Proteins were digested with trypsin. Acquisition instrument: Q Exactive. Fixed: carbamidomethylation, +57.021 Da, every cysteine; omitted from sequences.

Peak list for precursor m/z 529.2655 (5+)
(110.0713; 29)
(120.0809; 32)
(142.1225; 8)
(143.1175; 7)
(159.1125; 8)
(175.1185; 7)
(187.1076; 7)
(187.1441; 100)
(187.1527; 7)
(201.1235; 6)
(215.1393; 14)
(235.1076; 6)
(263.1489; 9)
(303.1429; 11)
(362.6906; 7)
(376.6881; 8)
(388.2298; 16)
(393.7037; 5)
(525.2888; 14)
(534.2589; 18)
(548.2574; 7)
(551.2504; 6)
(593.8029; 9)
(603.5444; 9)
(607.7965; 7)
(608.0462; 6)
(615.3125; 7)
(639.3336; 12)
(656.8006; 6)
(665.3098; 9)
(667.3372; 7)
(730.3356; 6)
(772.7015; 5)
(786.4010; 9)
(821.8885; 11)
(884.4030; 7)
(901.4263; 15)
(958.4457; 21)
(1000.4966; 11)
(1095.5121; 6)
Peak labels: 175.1185 -> y1 +R; 388.2298 -> y3 +NV; 525.2888 -> y4 +H; 263.1489 -> y4^2; 639.3336 -> y5 +N; 786.4010 -> y6 +F; 393.7037 -> y6^2; 901.4263 -> y7 +D; 1000.4966 -> y8 +V; 593.8029 -> y10^2 +SV; 667.3372 -> y11^2 +F; 215.1393 -> b2 +TI; 884.4030 -> y7-17; 187.1441 -> a2; 159.1125 -> int. SV-28; 187.1076 -> int. SV; 235.1076 -> int. FS; 110.0713 -> immonium H; 120.0809 -> immonium F
Sequences that fit: {"TILDDLRTEDHFSVVDFNHNVR": "probable"}
Modifications: none; Molecular formula: C115H176N34O38; Explained intensity: 64%; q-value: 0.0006; Neutral mass: 2641.291 Da